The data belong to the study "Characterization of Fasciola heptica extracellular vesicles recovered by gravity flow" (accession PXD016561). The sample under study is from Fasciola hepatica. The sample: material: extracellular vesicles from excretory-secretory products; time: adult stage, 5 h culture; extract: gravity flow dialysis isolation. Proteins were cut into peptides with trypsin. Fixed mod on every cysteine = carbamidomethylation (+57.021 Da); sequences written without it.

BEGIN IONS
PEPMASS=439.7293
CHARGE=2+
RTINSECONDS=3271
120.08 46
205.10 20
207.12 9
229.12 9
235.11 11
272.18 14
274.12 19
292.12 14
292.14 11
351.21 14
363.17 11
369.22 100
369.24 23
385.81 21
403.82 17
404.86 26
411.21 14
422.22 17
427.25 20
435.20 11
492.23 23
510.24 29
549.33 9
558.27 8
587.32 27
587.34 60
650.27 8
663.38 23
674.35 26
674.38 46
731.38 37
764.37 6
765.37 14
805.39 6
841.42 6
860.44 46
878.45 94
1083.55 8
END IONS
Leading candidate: FGSFAPPR, very strong, 98%
Modified residues: none; Calculated monoisotopic mass: 877.4446 Da; Mass error: -0.7 ppm; Backbone bonds with an ion: 4 of 7; Organism: Fasciola hepatica; Residues the ladder does not order: F4-A5, P6-R8
Identified fragments:
369.22  y3
587.32  y5
674.35  y6
731.38  y7
205.10  b2
510.24  b5
274.12  b3-H2O
878.45  precursor
120.08  Imm-F